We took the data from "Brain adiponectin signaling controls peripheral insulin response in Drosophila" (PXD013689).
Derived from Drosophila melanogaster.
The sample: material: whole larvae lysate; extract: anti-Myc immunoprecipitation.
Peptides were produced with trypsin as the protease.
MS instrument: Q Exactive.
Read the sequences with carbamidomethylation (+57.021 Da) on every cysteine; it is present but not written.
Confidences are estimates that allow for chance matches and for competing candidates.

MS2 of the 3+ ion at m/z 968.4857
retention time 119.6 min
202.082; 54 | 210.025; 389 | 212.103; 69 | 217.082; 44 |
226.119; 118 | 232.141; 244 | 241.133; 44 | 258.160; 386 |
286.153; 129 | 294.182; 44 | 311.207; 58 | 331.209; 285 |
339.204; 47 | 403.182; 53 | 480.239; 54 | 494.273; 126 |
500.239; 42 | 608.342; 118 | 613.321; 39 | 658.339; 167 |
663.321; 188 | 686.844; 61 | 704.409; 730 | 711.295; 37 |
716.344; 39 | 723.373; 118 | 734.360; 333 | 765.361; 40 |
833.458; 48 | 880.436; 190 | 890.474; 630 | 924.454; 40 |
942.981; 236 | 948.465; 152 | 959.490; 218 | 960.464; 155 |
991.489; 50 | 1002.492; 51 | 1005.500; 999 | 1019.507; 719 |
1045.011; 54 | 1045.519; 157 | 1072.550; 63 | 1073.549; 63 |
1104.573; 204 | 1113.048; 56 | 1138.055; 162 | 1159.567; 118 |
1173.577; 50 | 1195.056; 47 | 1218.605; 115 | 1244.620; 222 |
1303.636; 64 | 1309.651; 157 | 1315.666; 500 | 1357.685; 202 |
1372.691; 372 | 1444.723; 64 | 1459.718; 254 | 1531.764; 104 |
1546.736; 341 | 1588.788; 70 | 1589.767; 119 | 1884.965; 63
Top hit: WVPASHGNVAPGALSSGPNVDGEPLYVGR (confidence 99%)
Modified residues: none
Molecular formula: C129H195N37O40
Calculated mass: 2902.4362 Da
Precursor error: -0.3 ppm
Bond coverage: 18 of 28
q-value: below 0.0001
Protein match: LP03183p (CG32633-RA, D9PTS0)
Location: 223-251
Residues the ladder does not order: W1-V2, P3-V9, P11-G12, P24-L25, G28-R29
Ion assignments: 212.10 PN internal, 226.12 APG internal, 232.14 y2, 258.16 a2, 286.15 b2, 331.21 y3, 339.20 PGAL internal, 494.27 y4, 658.34 y12++, 686.84 y13++, 704.41 y6, 765.36 y15-NH3++, 833.46 y7, 890.47 y8, 942.98 y19++, 948.47 b9, 1002.49 b10-NH3, 1005.50 y9, 1019.51 b10, 1104.57 y10, 1173.58 b12, 1218.61 y11, 1244.62 b13, 1309.65 y27++, 1315.67 y12, 1357.69 b14, 1372.69 y13, 1444.72 b15, 1459.72 y14, 1531.76 b16, 1546.74 y15, 1588.79 b17, 1884.97 y19